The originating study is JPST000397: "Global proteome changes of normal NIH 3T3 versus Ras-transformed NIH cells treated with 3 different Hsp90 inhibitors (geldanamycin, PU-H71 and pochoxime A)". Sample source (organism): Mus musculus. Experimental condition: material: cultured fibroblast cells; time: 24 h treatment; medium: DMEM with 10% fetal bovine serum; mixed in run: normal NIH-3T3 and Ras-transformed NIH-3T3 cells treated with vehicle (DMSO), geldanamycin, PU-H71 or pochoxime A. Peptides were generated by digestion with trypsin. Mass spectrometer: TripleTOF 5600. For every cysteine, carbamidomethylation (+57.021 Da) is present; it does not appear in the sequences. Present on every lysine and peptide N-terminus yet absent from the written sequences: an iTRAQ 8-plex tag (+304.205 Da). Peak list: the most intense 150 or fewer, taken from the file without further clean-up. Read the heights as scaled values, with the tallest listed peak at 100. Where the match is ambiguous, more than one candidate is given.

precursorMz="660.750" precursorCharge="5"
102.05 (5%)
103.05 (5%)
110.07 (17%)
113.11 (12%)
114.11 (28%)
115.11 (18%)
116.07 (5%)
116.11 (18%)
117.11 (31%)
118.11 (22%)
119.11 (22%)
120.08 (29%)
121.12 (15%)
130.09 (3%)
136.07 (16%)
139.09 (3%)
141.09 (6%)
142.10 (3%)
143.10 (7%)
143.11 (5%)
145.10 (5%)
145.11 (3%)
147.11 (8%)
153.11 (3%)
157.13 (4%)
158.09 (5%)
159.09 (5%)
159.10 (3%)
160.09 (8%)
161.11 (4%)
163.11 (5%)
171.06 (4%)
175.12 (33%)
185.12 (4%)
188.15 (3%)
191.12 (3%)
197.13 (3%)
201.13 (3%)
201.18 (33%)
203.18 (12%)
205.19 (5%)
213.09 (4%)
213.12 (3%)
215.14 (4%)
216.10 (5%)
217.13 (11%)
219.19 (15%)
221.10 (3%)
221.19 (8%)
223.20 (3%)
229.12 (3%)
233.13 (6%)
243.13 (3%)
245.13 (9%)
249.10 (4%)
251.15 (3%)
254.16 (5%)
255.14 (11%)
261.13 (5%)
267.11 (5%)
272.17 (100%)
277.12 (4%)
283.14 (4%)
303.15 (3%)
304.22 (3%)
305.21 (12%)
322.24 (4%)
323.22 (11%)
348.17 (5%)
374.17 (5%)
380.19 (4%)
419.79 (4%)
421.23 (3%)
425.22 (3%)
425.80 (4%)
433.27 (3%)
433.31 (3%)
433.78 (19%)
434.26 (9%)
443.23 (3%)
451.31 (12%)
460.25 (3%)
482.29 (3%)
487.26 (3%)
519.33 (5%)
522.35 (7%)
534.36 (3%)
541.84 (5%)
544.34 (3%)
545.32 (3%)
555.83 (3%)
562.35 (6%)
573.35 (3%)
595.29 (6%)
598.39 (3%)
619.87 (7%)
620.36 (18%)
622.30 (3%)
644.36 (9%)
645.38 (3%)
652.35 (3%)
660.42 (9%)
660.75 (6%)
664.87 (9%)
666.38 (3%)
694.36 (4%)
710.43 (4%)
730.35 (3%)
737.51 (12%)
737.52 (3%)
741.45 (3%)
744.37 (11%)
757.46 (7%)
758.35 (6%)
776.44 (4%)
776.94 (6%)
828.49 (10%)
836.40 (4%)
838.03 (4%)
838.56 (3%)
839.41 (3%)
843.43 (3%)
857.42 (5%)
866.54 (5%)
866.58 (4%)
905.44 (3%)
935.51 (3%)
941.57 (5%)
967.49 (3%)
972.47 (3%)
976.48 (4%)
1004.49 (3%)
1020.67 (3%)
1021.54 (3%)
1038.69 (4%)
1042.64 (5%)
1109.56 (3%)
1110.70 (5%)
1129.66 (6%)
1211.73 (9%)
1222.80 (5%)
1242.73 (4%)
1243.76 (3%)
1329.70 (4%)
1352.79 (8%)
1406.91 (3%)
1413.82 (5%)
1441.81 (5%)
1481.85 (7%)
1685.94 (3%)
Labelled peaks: 175.12 y1, 272.17 y2, 744.37 y6, 843.43 y7, 972.47 y8, 737.51 b1, 433.78 b2++, 1110.70 b4, 620.36 b5++, 1352.79 b6, 1481.85 b7, 776.94 b8++, 158.09 y1-NH3, 254.16 y2-H2O, 255.14 y2-NH3, 838.56 a2, 660.75 precursor^5, 374.17 internal-EPF, 380.19 internal-LHE, 102.05 immonium E, 110.07 immonium H, 136.07 immonium Y, 305.21 tag ion, 113.11 tag reporter, 114.11 tag reporter, 115.11 tag reporter, 116.11 tag reporter, 117.11 tag reporter, 118.11 tag reporter, 119.11 tag reporter, 121.12 tag reporter
Matches:
1. KEPFELEAFYTNLHEVPYPDPR - 0.90
Cleavages seen: 12 of 21
Protein match: Heat shock 70 kDa protein 4L (Hspa4l, P48722)
Measured neutral mass: 3298.714 Da
Stretches of unproven order: P3-F4, F9-H14, P17-D20